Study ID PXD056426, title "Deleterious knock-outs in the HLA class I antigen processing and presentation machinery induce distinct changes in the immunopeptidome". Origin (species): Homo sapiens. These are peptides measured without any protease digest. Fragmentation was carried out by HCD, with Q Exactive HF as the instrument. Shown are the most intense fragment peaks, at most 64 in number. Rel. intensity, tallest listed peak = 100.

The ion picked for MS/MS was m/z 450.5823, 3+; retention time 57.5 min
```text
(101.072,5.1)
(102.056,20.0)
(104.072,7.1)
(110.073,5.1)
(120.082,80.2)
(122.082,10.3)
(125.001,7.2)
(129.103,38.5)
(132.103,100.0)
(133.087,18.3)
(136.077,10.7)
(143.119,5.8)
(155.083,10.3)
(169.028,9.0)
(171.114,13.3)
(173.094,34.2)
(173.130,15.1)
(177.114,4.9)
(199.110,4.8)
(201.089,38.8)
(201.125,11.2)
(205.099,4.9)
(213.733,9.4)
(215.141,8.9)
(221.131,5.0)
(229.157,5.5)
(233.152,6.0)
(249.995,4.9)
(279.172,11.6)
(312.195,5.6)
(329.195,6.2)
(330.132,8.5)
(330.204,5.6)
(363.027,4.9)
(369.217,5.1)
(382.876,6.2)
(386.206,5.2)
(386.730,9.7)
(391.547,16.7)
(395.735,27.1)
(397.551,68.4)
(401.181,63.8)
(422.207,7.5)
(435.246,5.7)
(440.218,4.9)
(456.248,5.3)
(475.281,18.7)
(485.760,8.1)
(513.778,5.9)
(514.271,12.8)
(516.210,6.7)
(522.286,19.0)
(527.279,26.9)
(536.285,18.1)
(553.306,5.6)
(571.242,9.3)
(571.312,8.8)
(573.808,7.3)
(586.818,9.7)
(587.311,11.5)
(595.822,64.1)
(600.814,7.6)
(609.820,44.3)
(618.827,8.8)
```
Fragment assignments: y1 +L at 132.103, y2 +F at 279.172, y8^2 at 475.281, b3 +RED at 401.181, b4 +D at 516.210, b8^2 at 485.760, b9^2 +T at 536.285, b10^2 +F at 609.820, b9-H2O^2 at 527.279, b10-H2O^2 at 600.814, int(LG-CO) at 143.119, int(LG) at 171.114, immonium E at 102.056, immonium F at 120.082
Proposed peptides:
* REDDRKLGTFL | confident
Monoisotopic mass: 1348.7099 Da
Mass error: +11.2 ppm
Matched intensity: 40%
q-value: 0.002